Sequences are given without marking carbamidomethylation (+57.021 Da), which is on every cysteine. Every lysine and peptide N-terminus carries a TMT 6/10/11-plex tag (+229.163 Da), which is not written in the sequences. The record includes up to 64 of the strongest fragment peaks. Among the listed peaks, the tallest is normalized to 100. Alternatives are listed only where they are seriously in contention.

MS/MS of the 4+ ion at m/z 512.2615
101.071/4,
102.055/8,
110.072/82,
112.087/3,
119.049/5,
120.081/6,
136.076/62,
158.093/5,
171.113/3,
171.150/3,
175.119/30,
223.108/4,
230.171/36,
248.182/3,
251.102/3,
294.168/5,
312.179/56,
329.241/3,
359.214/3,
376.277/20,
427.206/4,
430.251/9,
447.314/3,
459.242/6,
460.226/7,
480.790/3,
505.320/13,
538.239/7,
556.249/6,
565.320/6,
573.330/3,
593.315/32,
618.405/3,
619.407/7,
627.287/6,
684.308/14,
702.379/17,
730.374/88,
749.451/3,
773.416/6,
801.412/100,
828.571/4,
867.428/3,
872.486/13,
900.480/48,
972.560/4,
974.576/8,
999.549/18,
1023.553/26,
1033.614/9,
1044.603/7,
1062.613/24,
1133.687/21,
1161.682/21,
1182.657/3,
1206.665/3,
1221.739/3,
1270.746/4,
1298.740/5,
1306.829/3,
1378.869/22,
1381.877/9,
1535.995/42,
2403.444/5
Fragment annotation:
- b5+, 801.412
- b4+, 730.374
- imm. H, 110.072
- imm. Y, 136.076
- y2+, 312.179
- b6+, 900.480
- cleaved tag, 230.171
- b3+, 593.315
- y1+, 175.119
- b7+, 999.549
- a4+, 702.379
- y6+, 684.308
- a6+, 872.486
- b2+, 430.251
- imm. E, 102.055
- y4-H2O+, 538.239
- a3+, 565.320
- a5+, 773.416
- y5+, 627.287
- y4+, 556.249
- y2-H2O+, 294.168
- y1-NH3+, 158.093
- y3+, 427.206
- internal SY-CO, 223.108
- b1+, 359.214
- imm. R-NH3, 112.087
- internal SY, 251.102
- internal AV, 171.113
Candidate sequences:
1. EAYHAVVLSYGAEDHR | 99%
Mods: only the fixed ones; Calculated monoisotopic mass: 2045.0169 Da; Protein's organism: Homo sapiens; Precursor neutral mass: 2045.017 Da; Order taken from the database: L8-Y10

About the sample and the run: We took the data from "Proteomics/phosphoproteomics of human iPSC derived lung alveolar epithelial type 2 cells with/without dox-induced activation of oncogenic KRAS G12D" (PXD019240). The sample was taken from Homo sapiens. Conditions of this sample: strain: iPSC line with NKX2-1 GFP and SFTPC tdTomato reporters; material: iPSC-derived alveolar epithelial type 2 cells; genotype: doxycycline-inducible KRAS G12D in AAVS1; extract: whole proteome; tmt mix: doxycycline vs vehicle. Peptides were generated by digestion with trypsin. Instrument | Q Exactive HF-X. These are deconvoluted peaks, so an ion of higher charge, the precursor included, can appear at its 1+ m/z.